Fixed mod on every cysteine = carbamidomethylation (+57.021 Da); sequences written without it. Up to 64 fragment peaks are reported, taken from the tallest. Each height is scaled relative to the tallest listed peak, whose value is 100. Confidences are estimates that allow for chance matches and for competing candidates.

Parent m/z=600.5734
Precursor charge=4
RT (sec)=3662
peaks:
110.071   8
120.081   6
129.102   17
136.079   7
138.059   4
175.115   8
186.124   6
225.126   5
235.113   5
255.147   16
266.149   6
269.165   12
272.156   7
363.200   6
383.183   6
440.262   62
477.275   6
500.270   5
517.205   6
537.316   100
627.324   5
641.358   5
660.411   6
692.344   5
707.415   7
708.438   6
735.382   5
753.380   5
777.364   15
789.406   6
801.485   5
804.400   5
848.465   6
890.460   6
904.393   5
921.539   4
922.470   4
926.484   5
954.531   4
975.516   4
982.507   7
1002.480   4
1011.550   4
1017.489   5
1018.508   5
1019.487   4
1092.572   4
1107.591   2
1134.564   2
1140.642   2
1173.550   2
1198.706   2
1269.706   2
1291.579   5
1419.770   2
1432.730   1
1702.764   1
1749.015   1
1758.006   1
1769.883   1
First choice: AM(+15.99)TKDNNLLGKFELTGIPPAPR (low, 60%)
Neutral mass: 2398.264 Da
Annotation:
m/z 440.262: y4
m/z 537.316: y5
m/z 269.165: y5++
m/z 707.415: y7
m/z 921.539: y9
m/z 1017.489: b9
m/z 255.147: y2-NH3
m/z 186.124: internal-GK
m/z 266.149: internal-PPA
m/z 363.200: internal-PPAP
m/z 120.081: immonium F

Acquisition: Sample organism: Cyprinus carpio. Sample details: material: skin mucus; treatment: Ichthyophthirius multifiliis exposure by cohabitation; time: 9 days post-exposure; group: exposed 9 days. Digest: trypsin. Which instrument? TripleTOF 5600.